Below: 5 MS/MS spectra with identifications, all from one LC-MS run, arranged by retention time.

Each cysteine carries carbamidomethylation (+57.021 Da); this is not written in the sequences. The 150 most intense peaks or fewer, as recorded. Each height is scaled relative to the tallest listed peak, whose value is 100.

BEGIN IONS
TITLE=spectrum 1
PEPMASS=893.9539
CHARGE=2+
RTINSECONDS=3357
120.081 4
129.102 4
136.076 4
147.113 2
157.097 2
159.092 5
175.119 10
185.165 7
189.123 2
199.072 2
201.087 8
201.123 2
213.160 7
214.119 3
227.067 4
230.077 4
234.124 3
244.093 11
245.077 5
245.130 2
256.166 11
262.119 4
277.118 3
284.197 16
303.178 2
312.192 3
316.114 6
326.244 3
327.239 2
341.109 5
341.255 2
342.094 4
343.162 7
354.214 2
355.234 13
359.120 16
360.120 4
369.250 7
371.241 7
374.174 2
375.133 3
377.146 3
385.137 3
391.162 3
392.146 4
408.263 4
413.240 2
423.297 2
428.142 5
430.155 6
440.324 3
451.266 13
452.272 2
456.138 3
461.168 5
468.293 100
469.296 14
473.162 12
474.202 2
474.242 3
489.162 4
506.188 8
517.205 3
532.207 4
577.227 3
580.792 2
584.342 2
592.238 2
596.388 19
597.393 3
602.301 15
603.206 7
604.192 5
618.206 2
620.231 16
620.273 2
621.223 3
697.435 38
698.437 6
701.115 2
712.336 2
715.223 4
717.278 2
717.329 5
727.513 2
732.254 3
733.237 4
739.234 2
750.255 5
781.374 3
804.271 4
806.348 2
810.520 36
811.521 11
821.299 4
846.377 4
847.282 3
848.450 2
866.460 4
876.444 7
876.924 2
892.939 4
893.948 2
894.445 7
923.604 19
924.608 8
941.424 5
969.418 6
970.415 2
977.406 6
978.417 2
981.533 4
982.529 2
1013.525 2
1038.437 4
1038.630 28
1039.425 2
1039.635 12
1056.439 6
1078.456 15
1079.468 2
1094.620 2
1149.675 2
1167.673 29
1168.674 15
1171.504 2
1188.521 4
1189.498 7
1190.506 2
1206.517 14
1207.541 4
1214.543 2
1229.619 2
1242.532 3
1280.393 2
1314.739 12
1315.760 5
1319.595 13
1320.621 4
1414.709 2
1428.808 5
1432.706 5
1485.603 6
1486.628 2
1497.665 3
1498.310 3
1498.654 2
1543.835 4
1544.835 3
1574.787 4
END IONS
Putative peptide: [+43.0058]-AEDNFEDIITKPPVR
Confidence: 99%
What each peak is: 120.081 immonium F; 175.119 y1+; 227.067 internal ED-H2O; 230.077 internal DN; 234.124 internal NF-CO; 244.093 b2+; 245.077 internal ED; 262.119 internal NF; 277.118 internal FE; 341.109 b3-H2O+; 354.214 y3-NH3+; 359.120 b3+; 360.120 b3+ iso1; 371.241 y3+; 377.146 internal DNF; 391.162 internal NFE; 392.146 internal FED; 451.266 y4-NH3+; 452.272 y4-NH3+ iso1; 456.138 b4-NH3+; 468.293 y4+; 469.296 y4+ iso1; 473.162 b4+; 506.188 internal EDNF; 584.342 y10++; 592.238 a5+; 596.388 y5+; 597.393 y5+ iso1; 603.206 b5-NH3+; 620.231 b5+; 697.435 y6+; 698.437 y6+ iso1; 810.520 y7+; 811.521 y7+ iso1; 893.948 precursor++; 923.604 y8+; 924.608 y8+ iso1; 1038.630 y9+; 1039.635 y9+ iso1; 1167.673 y10+; 1168.674 y10+ iso1; 1314.739 y11+

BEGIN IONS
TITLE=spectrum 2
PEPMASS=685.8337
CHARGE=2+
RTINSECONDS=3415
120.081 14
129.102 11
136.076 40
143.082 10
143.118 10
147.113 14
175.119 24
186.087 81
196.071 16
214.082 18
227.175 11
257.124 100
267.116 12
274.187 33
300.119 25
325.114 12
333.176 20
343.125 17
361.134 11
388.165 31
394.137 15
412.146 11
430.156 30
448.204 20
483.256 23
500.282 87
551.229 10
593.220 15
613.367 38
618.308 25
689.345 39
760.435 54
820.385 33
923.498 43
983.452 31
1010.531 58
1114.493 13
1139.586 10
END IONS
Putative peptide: [+43.0058]-STESYFIPEVR
Confidence: 99%
What each peak is: 120.081 immonium F; 136.076 immonium Y; 175.119 y1+; 214.082 b2-H2O+; 274.187 y2+; 343.125 b3-H2O+; 361.134 b3+; 430.156 b4-H2O+; 483.256 y4-NH3+; 500.282 y4+; 593.220 b5-H2O+; 613.367 y5+; 760.435 y6+; 923.498 y7+; 1010.531 y8+

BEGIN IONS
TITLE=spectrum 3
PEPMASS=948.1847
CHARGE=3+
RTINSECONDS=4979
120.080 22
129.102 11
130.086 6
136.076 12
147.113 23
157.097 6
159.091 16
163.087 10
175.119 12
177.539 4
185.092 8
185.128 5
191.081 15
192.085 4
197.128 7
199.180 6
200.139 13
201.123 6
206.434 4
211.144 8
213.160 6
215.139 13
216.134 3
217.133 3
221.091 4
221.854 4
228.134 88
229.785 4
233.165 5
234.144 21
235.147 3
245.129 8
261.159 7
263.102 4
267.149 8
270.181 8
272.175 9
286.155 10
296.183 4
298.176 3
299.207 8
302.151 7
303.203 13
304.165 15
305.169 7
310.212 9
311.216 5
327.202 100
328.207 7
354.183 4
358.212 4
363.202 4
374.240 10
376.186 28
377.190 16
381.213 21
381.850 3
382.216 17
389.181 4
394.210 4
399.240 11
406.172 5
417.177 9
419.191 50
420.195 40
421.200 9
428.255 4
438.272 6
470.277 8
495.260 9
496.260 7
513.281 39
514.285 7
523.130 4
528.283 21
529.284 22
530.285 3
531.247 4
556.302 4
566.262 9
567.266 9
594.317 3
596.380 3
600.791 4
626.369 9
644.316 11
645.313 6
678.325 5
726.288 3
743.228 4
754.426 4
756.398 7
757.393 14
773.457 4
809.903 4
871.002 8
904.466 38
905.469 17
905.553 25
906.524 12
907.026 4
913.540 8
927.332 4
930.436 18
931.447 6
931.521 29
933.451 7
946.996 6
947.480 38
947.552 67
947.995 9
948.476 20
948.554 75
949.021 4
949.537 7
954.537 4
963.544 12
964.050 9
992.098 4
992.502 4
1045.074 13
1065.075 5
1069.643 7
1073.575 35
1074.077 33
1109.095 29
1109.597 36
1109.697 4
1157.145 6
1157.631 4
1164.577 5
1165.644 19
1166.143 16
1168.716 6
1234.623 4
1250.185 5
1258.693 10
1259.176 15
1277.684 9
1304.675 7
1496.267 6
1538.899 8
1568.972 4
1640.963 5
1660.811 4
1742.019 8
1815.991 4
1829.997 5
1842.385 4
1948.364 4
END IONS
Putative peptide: [+43.0058]-AIVWLAGYNATTQEIVRPSELLAGVK
Confidence: 99%
What each peak is: 129.102 y1-H2O+; 130.086 y1-NH3+; 136.076 immonium Y; 147.113 y1+; 157.097 internal GV; 159.091 immonium W; 185.092 internal PS; 185.128 internal LA; 200.139 a2+; 213.160 internal IV; 221.091 internal GY; 228.134 b2+; 286.155 internal VW; 299.207 a3+; 303.203 y3+; 327.202 b3+; 328.207 b3+ iso1; 374.240 y4+; 399.240 internal IVW; 406.172 internal AGYN; 470.277 internal VWLA; 513.281 b4+; 514.285 b4+ iso1; 626.369 b5+; 754.426 b7+; 871.002 y16++; 906.524 y17++; 907.026 y17++ iso1; 913.540 y9+; 954.537 y18-H2O++; 963.544 y18++; 964.050 y18++ iso1; 1045.074 y19++; 1065.075 y20-NH3++; 1069.643 y10+; 1073.575 y20++; 1074.077 y20++ iso1; 1109.095 y21++; 1109.597 y21++ iso1; 1157.145 y22-NH3++; 1165.644 y22++; 1166.143 y22++ iso1; 1168.716 y11+; 1250.185 y23-NH3++; 1258.693 y23++; 1304.675 b12+; 1538.899 y14+

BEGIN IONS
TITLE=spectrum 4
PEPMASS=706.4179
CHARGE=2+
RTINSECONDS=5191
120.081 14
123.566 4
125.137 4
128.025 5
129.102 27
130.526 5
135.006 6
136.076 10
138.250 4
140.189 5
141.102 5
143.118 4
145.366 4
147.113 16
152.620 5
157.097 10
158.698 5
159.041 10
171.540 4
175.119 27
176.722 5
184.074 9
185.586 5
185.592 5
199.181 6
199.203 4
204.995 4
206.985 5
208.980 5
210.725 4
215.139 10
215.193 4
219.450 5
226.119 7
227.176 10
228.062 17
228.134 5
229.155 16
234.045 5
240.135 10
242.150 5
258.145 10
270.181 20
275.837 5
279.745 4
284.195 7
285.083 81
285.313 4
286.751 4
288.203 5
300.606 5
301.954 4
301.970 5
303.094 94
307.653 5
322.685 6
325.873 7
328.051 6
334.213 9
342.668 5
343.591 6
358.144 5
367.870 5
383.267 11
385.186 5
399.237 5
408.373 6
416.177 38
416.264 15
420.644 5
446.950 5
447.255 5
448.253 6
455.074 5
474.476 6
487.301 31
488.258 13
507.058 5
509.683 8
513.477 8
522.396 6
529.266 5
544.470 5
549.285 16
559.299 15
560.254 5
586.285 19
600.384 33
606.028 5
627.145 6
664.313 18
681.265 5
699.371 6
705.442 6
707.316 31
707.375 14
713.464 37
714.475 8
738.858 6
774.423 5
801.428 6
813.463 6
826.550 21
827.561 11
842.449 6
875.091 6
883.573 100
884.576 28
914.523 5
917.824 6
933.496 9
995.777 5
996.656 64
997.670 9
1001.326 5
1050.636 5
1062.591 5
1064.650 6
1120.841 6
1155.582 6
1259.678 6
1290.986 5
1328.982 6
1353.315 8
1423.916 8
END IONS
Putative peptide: [+43.0058]-DSGLLGLLLAQLR
Confidence: 99%
What each peak is: 159.041 b1+; 175.119 y1+; 199.181 internal LL-CO; 227.176 internal LL; 228.062 b2-H2O+; 240.135 internal SGL-H2O; 242.150 internal QL; 258.145 internal SGL; 284.195 internal GLL; 285.083 b3-H2O+; 288.203 y2+; 303.094 b3+; 399.237 y3-NH3+; 416.177 b4+; 416.264 y3+; 487.301 y4+; 529.266 b5+; 586.285 b6+; 600.384 y5+; 699.371 b7+; 713.464 y6+; 826.550 y7+; 883.573 y8+; 884.576 y8+ iso1; 996.656 y9+

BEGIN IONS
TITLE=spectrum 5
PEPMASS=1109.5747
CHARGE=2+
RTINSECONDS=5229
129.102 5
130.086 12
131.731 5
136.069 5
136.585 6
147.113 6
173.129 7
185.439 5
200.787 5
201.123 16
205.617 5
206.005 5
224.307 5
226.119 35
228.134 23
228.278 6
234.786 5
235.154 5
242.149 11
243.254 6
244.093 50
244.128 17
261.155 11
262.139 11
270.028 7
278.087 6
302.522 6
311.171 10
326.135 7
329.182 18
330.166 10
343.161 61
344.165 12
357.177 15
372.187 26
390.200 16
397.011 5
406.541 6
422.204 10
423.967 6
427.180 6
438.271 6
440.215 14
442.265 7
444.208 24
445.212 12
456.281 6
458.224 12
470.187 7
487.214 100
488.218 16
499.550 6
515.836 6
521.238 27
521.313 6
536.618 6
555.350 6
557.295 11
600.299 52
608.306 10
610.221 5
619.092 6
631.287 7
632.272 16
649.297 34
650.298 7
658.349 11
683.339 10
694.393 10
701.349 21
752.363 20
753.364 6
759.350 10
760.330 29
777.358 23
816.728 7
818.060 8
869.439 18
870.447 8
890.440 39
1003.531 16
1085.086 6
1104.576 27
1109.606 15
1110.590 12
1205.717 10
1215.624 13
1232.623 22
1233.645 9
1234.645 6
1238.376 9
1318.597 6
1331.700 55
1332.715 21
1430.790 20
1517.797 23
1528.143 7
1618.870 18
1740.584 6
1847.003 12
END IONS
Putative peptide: [+43.0058]-TVQDLTSVVQTLLQQMQDK
Confidence: 99%
What each peak is: 129.102 y1-H2O+; 130.086 y1-NH3+; 147.113 y1+; 226.119 b2-H2O+; 228.134 internal VQ; 242.149 internal LQ; 244.093 internal QD; 244.128 b2+; 262.139 y2+; 311.171 internal VQT-H2O; 329.182 internal VQT; 330.166 internal DLT; 343.161 internal VQD; 344.165 internal VQD iso1; 357.177 internal QDL; 372.187 b3+; 390.200 y3+; 442.265 internal VQTL; 456.281 internal QTLL; 458.224 internal QDLT; 470.187 b4-NH3+; 487.214 b4+; 488.218 b4+ iso1; 521.238 y4+; 600.299 b5+; 608.306 y10-NH3++; 631.287 y5-H2O+; 632.272 y5-NH3+; 649.297 y5+; 650.298 y5+ iso1; 683.339 b6-H2O+; 701.349 b6+; 759.350 y6-H2O+; 760.330 y6-NH3+; 777.358 y6+; 869.439 b8-H2O+; 870.447 b8-H2O+ iso1; 890.440 y7+; 1003.531 y8+; 1104.576 y9+; 1215.624 b11+; 1232.623 y10+; 1331.700 y11+; 1332.715 y11+ iso1; 1430.790 y12+; 1517.797 y13+; 1618.870 y14+

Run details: The sample material stems from Homo sapiens. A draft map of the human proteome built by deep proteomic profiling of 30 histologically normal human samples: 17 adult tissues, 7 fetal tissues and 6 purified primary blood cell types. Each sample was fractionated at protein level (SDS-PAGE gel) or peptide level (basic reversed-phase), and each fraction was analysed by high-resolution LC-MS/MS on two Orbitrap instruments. Recorded for this sample: clinical group: histologically normal; time: adult; material: monocytes; extract: basic reversed-phase peptide fractionation; method: basic reversed-phase fractionation, LTQ Orbitrap Elite; fraction: 06. The protease used was trypsin. Fragmentation was done with HCD.